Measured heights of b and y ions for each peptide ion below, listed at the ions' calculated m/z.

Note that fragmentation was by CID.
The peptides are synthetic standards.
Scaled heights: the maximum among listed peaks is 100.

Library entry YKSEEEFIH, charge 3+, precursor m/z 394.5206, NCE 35
146.586 5 b2++
156.077 31 y1+
208.618 12 y3++
254.624 6 b4++
269.161 23 y2+
273.140 4 y4++
292.166 19 b2+
319.145 48 b5++
337.661 38 y5++
379.198 13 b3+
383.666 68 b6++
416.229 100 y3+
445.698 22 y7++
457.201 5 b7++
508.240 12 b4+
509.746 81 y8++
513.743 3 b8++
545.272 64 y4+
637.283 12 b5+
674.314 17 y5+
766.325 5 b6+
913.394 3 b7+

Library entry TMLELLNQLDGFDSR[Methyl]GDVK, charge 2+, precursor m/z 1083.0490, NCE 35
418.230 1 y4+
475.222 3 b4+
555.265 1 y10++
588.346 10 y5+
675.378 48 y6+
701.390 8 b6+
732.857 1 y13++
789.400 5 y14++
790.405 11 y7+
815.433 5 b7+
845.942 13 y15++
874.438 1 b15++
902.949 1 b16++
910.463 10 y16++
937.474 3 y8+
943.492 7 b8+
960.462 7 b17++
967.005 7 y17++
994.495 100 y9+
1009.996 4 b18++
1032.525 1 y18++
1056.576 14 b9+
1109.522 21 y10+
1171.603 29 b10+
1222.606 13 y11+
1228.624 2 b11+
1350.665 8 y12+
1375.693 6 b12+
1464.708 25 y13+
1490.720 8 b13+
1577.792 10 y14+
1690.876 3 y15+
1747.868 3 b15+
1919.917 33 b17+

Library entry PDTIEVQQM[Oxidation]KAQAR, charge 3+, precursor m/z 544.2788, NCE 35
175.119 1 y1+
187.611 1 y3++
213.087 22 b2+
246.156 2 y2+
314.135 17 b3+
360.695 4 y6++
374.215 5 y3+
424.724 5 y7++
427.219 6 b4+
445.252 15 y4+
488.753 11 y8++
538.287 29 y9++
556.261 7 b5+
573.347 6 y5+
593.792 20 b10++
602.809 75 y10++
629.311 2 b11++
655.330 6 b6+
659.351 42 y11++
693.340 2 b12++
709.875 100 y12++
720.382 4 y6+
767.388 40 y13++
783.388 2 b7+
848.441 4 y7+
976.499 1 y8+

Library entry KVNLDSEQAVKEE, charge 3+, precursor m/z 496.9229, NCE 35
148.060 6 y1+
228.171 8 b2+
252.637 2 y4++
277.103 10 y2+
285.666 2 b5++
288.155 11 y5++
329.182 2 b6++
342.214 6 b3+
352.185 37 y6++
393.703 27 b7++
405.198 55 y3+
416.706 4 y7++
455.298 20 b4+
457.733 67 b8++
460.222 14 y8++
504.266 81 y4+
517.735 6 y9++
542.785 50 b10++
570.325 23 b5+
574.278 3 y10++
575.304 96 y5+
606.833 30 b11++
631.299 3 y11++
657.357 9 b6+
671.354 100 b12++
680.833 42 y12++
703.362 31 y6+
786.399 42 b7+
914.458 11 b8+
985.495 5 b9+
1084.563 8 b10+

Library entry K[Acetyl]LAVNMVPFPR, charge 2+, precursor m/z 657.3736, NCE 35
272.172 6 y2+
284.197 9 b2+
355.234 20 b3+
373.705 1 y6++
419.240 2 y3+
430.726 1 y7++
454.302 11 b4+
480.260 1 y8++
516.293 100 y4+
521.791 12 b9++
568.345 5 b5+
572.321 2 y10++
615.361 21 y5+
699.386 13 b6+
746.402 8 y6+
798.454 44 b7+
860.445 32 y7+
895.507 2 b8+
959.513 17 y8+
1030.550 35 y9+
1042.575 6 b9+
1139.628 3 b10+
1143.634 1 y10+

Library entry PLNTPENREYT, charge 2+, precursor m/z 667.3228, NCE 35
211.144 3 b2+
283.129 2 y2+
325.187 7 b3+
426.235 10 b4+
454.709 2 y7++
505.233 1 y8++
523.287 5 b5+
526.262 7 b9++
562.254 2 y9++
568.273 3 y4+
607.794 100 b10++
618.796 15 y10++
652.330 3 b6+
682.315 6 y5+
811.358 2 y6+
908.411 49 y7+
922.474 1 b8+
1009.458 11 y8+
1051.517 5 b9+
1123.501 23 y9+
1214.580 1 b10+
1236.585 2 y10+

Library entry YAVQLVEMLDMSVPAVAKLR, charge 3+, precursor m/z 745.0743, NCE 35
235.108 8 b2+
334.176 5 b3+
377.750 8 y7++
416.298 1 y3+
427.285 2 y8++
462.235 6 b4+
470.801 3 y9++
487.335 3 y4+
536.321 4 y10++
575.319 13 b5+
586.404 2 y5+
593.834 7 y11++
650.376 12 y12++
657.441 4 y6+
674.387 12 b6+
715.897 18 y13++
754.493 25 y7+
780.418 33 y14++
803.430 3 b7+
829.952 100 y15++
853.562 3 y8+
886.494 89 y16++
934.470 2 b8+
940.594 2 y9+
950.523 87 y17++
1000.058 61 y18++
1035.576 11 y19++
1047.554 3 b9+
1071.634 3 y10+
1162.581 2 b10+
1186.661 2 y11+

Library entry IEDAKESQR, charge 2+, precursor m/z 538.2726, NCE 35
175.119 5 y1+
243.134 18 b2+
303.178 4 y2+
324.177 7 y5++
343.671 1 b6++
358.161 26 b3+
359.696 33 y6++
390.210 30 y3+
417.209 100 y7++
429.198 11 b4+
481.731 54 y8++
519.252 68 y4+
557.293 4 b5+
647.347 36 y5+
686.336 12 b6+
718.384 40 y6+
773.368 4 b7+
833.411 57 y7+
901.426 5 b8+
962.454 6 y8+

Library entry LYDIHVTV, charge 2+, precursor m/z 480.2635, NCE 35
219.134 7 y2+
228.134 5 y4++
277.155 28 b2+
318.202 2 y3+
371.200 2 b6++
392.182 10 b3+
421.724 27 b7++
423.721 4 y7++
455.261 7 y4+
505.266 2 b4+
568.345 9 y5+
642.325 6 b5+
683.372 100 y6+
741.393 11 b6+
842.441 15 b7+
846.436 12 y7+

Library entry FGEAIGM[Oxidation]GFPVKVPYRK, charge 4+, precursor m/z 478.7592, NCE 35
188.448 1 y4+++
205.097 11 b2+
282.169 8 y4++
329.543 11 y8+++
331.703 3 y5++
334.140 6 b3+
378.566 2 y9+++
395.750 3 y6++
397.573 2 y10+++
405.177 12 b4+
445.285 4 y7++
446.585 16 y11+++
466.277 56 y3+
493.811 100 y8++
503.287 26 y13+++
518.261 16 b5+
526.966 32 y14+++
563.330 20 y4+
567.345 9 y9++
569.980 28 y15+++
575.282 10 b6+
589.308 55 b16+++
595.856 40 y10++
625.816 2 b12++
662.398 5 y5+
669.374 6 y11++
675.350 1 b13++
697.884 17 y12++
722.318 3 b7+
754.426 6 y13++
779.339 13 b8+
790.493 7 y6+
926.408 2 b9+
1122.529 1 b11+

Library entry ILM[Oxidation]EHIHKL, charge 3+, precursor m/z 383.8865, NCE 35
132.102 3 y1+
199.132 19 y3++
227.175 11 b2+
255.674 3 y4++
260.197 3 y2+
320.660 4 b5++
324.203 3 y5++
374.211 42 b3+
377.202 16 b6++
397.256 5 y3+
445.731 2 b7++
462.242 100 y7++
503.253 2 b4+
509.779 10 b8++
510.340 12 y4+
518.784 83 y8++
640.312 2 b5+